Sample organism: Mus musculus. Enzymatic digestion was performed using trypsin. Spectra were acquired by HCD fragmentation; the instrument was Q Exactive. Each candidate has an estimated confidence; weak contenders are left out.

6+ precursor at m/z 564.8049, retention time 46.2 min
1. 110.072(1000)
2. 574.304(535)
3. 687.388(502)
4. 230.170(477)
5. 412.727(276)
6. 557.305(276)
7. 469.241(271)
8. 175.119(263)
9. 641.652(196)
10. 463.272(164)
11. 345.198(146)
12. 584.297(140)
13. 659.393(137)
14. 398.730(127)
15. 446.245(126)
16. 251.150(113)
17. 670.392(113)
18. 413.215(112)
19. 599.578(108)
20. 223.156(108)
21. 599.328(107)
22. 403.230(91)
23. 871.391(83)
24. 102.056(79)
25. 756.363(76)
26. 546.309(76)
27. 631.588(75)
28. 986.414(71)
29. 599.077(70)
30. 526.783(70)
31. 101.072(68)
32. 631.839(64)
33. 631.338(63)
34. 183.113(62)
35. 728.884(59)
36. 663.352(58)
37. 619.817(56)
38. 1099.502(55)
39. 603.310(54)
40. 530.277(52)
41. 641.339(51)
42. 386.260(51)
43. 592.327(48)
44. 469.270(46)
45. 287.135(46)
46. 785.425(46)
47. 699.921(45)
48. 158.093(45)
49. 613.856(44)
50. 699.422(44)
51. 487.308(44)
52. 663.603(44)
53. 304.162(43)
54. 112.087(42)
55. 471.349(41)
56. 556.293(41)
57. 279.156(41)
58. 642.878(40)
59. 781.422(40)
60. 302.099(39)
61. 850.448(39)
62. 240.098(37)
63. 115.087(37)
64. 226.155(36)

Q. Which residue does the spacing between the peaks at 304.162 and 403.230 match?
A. Difference 99.068, in line with valine (V) (residue mass 99.068).

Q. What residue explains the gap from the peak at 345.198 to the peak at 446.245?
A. A difference of 101.047 is observed; it matches threonine (T), residue mass 101.048.

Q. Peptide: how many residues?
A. A total of 25 residues.

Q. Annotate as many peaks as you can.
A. 110.072 is imm(H), 574.304 is b3, 687.388 is b4, 230.170 is tag ion, 412.727 is b5^2, 557.305 is y5-CH4SO, 175.119 is y1, 641.652 is b15^3, 345.198 is b1, 584.297 is b8^2, 659.393 is a4, 446.245 is b2, 251.150 is int LH, 670.392 is y6-CH4SO, 223.156 is int LH-CO, 403.230 is y3, 102.056 is imm(E), 546.309 is a3, 526.783 is b7^2, 101.072 is imm(Q), 619.817 is b9^2, 603.310 is b14^3, 469.270 is b6^2, 287.135 is y2-NH3, 158.093 is y1-NH3, 487.308 is int K(+229.16)E, 304.162 is y2, 112.087 is imm(R-NH3), 471.349 is int LK(+229.16), 556.293 is b3-H2O, 302.099 is int DDA

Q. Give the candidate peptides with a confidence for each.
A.
1) (+229.16)-DTQLHLDDALRGQDDLK(+229.16)EQLAM(+15.99)VER (90%)